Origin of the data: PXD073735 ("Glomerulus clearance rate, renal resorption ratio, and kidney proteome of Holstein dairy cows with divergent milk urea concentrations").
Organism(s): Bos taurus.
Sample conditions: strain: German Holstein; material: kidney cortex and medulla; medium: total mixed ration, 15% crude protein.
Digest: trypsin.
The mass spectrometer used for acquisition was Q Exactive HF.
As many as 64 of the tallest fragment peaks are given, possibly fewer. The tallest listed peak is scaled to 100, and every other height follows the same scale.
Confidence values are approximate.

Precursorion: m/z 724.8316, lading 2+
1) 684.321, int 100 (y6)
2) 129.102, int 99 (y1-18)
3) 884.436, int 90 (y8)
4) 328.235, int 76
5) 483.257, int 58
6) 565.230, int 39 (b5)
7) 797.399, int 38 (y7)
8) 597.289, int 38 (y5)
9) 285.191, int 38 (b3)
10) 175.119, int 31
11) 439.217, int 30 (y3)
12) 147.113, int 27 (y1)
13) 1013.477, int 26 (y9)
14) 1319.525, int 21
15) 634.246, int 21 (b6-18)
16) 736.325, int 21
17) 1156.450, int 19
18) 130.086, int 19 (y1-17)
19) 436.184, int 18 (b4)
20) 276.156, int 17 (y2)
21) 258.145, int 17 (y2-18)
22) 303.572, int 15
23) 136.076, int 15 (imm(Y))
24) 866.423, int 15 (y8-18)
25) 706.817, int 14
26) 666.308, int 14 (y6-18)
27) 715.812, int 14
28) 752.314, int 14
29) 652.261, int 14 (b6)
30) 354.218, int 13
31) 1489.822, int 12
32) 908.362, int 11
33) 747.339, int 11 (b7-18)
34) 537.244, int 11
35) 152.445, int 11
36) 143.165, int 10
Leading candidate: KGVC[Trioxidation]ESISGTYEK (90%)
PTMs: trioxidation on C4; Theoretical neutral mass: 1447.6501 Da; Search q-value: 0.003